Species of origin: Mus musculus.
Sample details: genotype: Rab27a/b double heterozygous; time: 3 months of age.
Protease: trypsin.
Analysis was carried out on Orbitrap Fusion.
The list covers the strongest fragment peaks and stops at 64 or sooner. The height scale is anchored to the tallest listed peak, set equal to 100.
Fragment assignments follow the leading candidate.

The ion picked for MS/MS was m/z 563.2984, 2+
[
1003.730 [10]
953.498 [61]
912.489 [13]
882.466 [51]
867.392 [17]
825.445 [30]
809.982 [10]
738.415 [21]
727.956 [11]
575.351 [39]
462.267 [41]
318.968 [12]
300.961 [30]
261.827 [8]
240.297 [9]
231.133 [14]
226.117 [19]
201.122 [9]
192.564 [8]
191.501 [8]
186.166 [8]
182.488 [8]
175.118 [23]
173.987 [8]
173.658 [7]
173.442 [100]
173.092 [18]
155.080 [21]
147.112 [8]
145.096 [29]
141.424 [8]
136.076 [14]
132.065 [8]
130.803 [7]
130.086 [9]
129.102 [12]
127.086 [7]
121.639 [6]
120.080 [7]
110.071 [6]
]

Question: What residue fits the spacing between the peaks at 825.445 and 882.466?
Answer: The step is 57.021; glycine (G) has residue mass 57.021 and matches it.

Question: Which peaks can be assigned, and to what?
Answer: 136.076 -> immonium Y | 145.096 -> a2 | 155.080 -> b2-H2O | 173.092 -> b2 | 175.118 -> y1 | 201.122 -> int(IS) | 226.117 -> b3-H2O | 462.267 -> y4 | 575.351 -> y5 | 738.415 -> y6 | 825.445 -> y7 | 882.466 -> y8 | 953.498 -> y9

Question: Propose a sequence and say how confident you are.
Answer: ATAGSYISSLR [very strong]

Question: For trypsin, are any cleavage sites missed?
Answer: The peptide contains none.

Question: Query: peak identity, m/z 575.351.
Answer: The peak at m/z 575.351 is y5: the last 5 residues (ISSLR), charge 1+.

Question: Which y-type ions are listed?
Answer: y1, y4, y5, y6, y7, y8 and y9.